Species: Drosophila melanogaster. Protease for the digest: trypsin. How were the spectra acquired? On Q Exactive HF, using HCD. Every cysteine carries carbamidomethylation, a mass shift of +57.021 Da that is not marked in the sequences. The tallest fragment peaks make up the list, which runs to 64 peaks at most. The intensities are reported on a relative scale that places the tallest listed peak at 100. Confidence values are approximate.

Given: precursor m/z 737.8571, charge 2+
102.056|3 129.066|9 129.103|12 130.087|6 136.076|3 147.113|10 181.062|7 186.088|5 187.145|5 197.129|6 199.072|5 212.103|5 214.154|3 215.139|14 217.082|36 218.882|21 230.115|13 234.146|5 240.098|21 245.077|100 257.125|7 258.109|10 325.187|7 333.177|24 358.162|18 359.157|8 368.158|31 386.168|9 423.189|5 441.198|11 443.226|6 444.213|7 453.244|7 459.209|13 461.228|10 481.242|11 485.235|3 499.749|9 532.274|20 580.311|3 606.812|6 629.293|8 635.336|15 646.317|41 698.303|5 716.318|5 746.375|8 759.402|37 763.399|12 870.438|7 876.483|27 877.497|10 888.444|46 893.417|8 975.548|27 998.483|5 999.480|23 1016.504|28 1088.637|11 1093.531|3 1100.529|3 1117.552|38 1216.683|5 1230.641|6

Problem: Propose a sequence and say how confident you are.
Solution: DELTQEINAQGEK
Probability: 0.99
Runners-up: n/a

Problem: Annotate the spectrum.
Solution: 102.056 imm E | 129.103 y(1)-H2O+ | 130.087 y(1)-NH3+ | 147.113 y(1)+ | 186.088 internal NA | 187.145 internal LT-CO | 197.129 internal LT-H2O | 212.103 internal TQ-H2O | 215.139 internal LT | 217.082 a(2)+ | 230.115 internal TQ | 240.098 internal QE-H2O | 245.077 b(2)+ | 257.125 internal AQG | 258.109 internal QE | 333.177 y(3)+ | 358.162 b(3)+ | 359.157 internal TQE | 386.168 internal AQGE | 441.198 b(4)-H2O+ | 443.226 y(4)-H2O+ | 444.213 y(4)-NH3+ | 459.209 b(4)+ | 485.235 internal QEIN | 499.749 y(9)-H2O++ | 532.274 y(5)+ | 606.812 y(11)-H2O++ | 629.293 y(6)-NH3+ | 646.317 y(6)+ | 698.303 b(6)-H2O+ | 716.318 b(6)+ | 759.402 y(7)+ | 870.438 y(8)-H2O+ | 888.444 y(8)+ | 999.480 y(9)-NH3+ | 1016.504 y(9)+ | 1100.529 y(10)-NH3+ | 1117.552 y(10)+ | 1230.641 y(11)+

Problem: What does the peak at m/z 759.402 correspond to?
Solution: m/z 759.402 is labelled y(7)+, which refers to the last 7 residues (INAQGEK), charge 1+.